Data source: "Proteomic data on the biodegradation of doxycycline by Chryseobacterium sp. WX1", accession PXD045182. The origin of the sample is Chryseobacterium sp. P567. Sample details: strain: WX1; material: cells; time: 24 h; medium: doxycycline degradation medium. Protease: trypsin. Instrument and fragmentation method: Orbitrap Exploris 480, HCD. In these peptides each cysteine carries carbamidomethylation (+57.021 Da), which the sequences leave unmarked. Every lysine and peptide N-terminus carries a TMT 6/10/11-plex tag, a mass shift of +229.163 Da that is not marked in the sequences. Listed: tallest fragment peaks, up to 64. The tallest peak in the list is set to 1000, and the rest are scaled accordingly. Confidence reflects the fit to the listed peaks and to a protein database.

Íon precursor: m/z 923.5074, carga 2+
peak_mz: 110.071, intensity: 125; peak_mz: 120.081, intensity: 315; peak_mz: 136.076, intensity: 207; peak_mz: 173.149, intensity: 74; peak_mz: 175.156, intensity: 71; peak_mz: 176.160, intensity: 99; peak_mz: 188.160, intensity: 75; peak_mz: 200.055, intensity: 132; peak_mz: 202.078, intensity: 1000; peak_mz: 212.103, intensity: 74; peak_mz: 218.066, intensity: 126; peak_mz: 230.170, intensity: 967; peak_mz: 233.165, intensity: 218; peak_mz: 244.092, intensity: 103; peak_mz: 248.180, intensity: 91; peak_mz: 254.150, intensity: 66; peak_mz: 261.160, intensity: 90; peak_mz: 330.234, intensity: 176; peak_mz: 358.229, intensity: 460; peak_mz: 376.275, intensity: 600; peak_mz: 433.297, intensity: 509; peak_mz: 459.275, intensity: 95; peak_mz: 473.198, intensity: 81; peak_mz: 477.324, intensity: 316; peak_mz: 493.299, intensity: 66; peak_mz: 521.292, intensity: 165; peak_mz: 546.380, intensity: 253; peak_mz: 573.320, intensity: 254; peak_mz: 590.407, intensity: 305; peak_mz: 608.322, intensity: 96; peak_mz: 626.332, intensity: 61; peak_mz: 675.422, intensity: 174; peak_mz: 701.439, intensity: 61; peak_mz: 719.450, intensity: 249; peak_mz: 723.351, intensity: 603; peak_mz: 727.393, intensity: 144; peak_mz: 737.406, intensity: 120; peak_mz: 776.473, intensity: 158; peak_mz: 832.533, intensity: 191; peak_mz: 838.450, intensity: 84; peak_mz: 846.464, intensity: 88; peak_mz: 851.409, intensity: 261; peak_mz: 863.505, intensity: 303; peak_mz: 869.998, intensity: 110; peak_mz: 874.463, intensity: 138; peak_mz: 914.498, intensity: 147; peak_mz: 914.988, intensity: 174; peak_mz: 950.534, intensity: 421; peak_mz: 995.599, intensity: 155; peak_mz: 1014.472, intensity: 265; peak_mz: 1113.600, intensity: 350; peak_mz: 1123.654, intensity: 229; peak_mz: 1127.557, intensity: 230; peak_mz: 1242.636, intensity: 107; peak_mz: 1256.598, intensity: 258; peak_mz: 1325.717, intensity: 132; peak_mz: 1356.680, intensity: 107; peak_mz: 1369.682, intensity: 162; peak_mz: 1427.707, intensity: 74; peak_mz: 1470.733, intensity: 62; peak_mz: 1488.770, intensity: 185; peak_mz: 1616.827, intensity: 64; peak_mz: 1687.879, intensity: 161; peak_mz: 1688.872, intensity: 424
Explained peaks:
imm Y	136.08
cleaved tag	230.17
internal DQ	244.09
a_1	330.23
b_1	358.23
y_1	376.28
y_2	477.32
a_2	493.30
b_2	521.29
y_3	590.41
b_3	608.32
y_4-H2O	701.44
y_4	719.45
b_4	723.35
y_5	832.53
b_5	851.41
precursor-H2O^2	914.50
precursor-NH3^2	914.99
y_6	995.60
b_6	1014.47
y_7	1123.65
b_7	1127.56
b_8	1256.60
y_9	1325.72
b_9	1369.68
b_10	1470.73
y_10	1488.77
ID: QYSDQYLELTK [secure]
PTMs: only the fixed ones
Monoisotopic mass: 1844.9926 Da
Precursor error: +4.2 ppm
Bonds covered: 10 of 10
Precursor neutral mass: 1845.000 Da
Order not fixed by the main ion series: none